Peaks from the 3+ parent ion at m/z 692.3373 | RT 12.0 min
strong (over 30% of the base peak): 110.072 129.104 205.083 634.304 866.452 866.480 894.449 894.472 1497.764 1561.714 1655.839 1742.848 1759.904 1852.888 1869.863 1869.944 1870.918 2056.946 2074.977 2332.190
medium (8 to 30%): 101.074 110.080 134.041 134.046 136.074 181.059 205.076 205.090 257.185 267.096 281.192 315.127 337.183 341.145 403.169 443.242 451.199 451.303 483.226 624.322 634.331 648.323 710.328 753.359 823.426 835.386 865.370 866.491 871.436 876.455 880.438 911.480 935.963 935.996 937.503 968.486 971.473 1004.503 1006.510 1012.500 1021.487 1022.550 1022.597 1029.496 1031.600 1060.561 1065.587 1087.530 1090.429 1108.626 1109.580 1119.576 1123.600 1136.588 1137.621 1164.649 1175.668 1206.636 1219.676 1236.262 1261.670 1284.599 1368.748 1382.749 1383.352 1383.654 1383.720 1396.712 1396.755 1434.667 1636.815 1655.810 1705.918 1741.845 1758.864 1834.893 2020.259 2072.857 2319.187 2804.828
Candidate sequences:
  APGHRDFIKNM(ox)ITGTSQAD, almost certain, 99%
Mods: oxidation on M11
Formula: C87H139N27O30S
Precursor mass error: -0.1 ppm
Share of listed intensity explained: 36%
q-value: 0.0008
Observed mass: 2073.990 Da
Stretches of unproven order: A1-D6, F7-I8, M11-I12, G14-T15
Interpreted peaks:
mz,ion
134.046,y1
205.083,y2
634.304,b6
894.449,b8
1022.550,b9
1136.588,b10
1396.712,b12
1497.764,b13
1655.839,b15
1742.848,b16
1870.918,b17
935.963,b17 2+
971.473,b18 2+
315.127,y3-H2O
876.455,b8-H2O
1119.576,b10-NH3
1852.888,b17-H2O
866.452,a8
2074.977,prec
710.328,internal PGHRDF
110.072,imm(H)

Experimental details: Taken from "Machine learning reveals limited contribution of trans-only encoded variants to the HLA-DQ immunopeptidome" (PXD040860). The sample was obtained from Homo sapiens. Experimental condition: run type: fraction series; strain: IHW09100; material: HLA-homozygous B lymphoblastoid cells; medium: RPMI with 15% fetal bovine serum and sodium pyruvate; extract: HLA-DQ-bound peptides (SPVL3 antibody affinity eluate); fraction: RP-HPLC fraction 21. The analysis was done without digesting the sample with a protease. MS/MS acquired on TripleTOF 5600.